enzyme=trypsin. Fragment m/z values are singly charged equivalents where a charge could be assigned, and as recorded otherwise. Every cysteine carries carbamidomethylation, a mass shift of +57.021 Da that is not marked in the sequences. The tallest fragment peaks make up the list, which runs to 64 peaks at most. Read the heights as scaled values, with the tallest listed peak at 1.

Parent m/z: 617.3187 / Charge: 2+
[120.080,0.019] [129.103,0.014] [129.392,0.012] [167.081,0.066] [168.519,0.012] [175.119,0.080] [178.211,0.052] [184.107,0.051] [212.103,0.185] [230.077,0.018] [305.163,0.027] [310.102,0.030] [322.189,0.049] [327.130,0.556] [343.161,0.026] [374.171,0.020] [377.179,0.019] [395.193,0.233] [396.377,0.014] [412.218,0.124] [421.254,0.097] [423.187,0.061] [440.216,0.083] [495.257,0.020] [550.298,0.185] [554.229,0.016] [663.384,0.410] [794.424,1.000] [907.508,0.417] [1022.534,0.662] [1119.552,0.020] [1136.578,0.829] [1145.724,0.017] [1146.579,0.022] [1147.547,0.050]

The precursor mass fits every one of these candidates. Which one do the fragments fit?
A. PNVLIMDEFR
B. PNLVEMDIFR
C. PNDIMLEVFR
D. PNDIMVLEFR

C: PNDIMLEVFR.

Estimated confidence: confident
Explained peaks: imm(F) (120.08), y1 (175.12), a2 (184.11), b2 (212.10), internal ND (230.08), y2-NH3 (305.16), b3-NH3 (310.10), y2 (322.19), b3 (327.13), internal NDI (343.16), a4 (412.22), y3 (421.25), b4-NH3 (423.19), b4 (440.22), y4 (550.30), b5-NH3 (554.23), y5 (663.38), y6 (794.42), y7 (907.51), y8 (1022.53), y9-NH3 (1119.55), y9 (1136.58)